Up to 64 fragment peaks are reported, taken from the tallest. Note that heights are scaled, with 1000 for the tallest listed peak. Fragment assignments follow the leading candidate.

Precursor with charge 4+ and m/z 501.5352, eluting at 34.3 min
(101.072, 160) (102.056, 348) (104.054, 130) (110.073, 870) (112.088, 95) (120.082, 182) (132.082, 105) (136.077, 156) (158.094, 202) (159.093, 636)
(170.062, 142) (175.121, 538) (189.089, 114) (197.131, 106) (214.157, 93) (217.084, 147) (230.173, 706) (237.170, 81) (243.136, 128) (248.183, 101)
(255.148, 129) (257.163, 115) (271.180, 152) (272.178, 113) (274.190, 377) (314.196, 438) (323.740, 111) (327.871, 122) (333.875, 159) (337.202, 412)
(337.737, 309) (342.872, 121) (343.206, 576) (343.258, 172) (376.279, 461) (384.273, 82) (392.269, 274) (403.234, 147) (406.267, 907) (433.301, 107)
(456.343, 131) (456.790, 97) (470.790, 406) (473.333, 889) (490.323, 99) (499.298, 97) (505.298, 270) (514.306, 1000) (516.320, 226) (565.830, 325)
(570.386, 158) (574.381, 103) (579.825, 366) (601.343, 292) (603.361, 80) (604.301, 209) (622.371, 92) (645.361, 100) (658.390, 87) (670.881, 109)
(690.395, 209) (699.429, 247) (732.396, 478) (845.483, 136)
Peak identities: [(175.12, "y1 +R"), (274.19, "y2 +V"), (403.23, "y3 +E"), (516.32, "y4 +L"), (645.36, "y5 +E"), (732.40, "y6 +S"), (845.48, "y7 +I"), (337.74, "b2^2 +[TMT6plex]-SK[TMT6plex]"), (406.27, "b3^2 +H"), (271.18, "b3^3"), (470.79, "b4^2 +E"), (314.20, "b4^3"), (514.31, "b5^2 +S"), (343.21, "b5^3"), (579.83, "b6^2 +M"), (158.09, "y1-NH3"), (257.16, "y2-NH3"), (505.30, "b5-H2O^2"), (670.88, "b8-H2O^2"), (189.09, "internal ES-CO"), (217.08, "internal ES"), (243.14, "internal EL"), (102.06, "E immonium"), (104.05, "M immonium"), (110.07, "H immonium"), (112.09, "R-NH3 immonium"), (230.17, "cleaved tag")]
Assignment: [TMT6plex]-SK[TMT6plex]HESMISELEVR
Match confidence: almost certain
Elemental formula: C80[13C]8H149N21[15N]2O27S; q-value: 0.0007; Source protein: Myosin-11 (Myh11, O08638); Position in protein: 1030-1042; Neutral mass: 2002.112 Da; Residues whose order the peaks leave open: S1-K2

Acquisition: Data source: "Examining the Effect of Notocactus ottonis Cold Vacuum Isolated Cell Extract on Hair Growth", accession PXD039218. Skin proteins extracted, FASP trypsin digestion, TMT 10-plex labelling, basic pH reversed-phase stage-tip fractionation into 12 fractions, LC-MS/MS on Q Exactive. Sample details: organism: Mus musculus; material: skin; treatment: vehicle (propylene glycol, ethanol, water); time: 1 week; fraction: 4. Cleaved with trypsin. The instrument was Q Exactive, and the fragmentation method was HCD.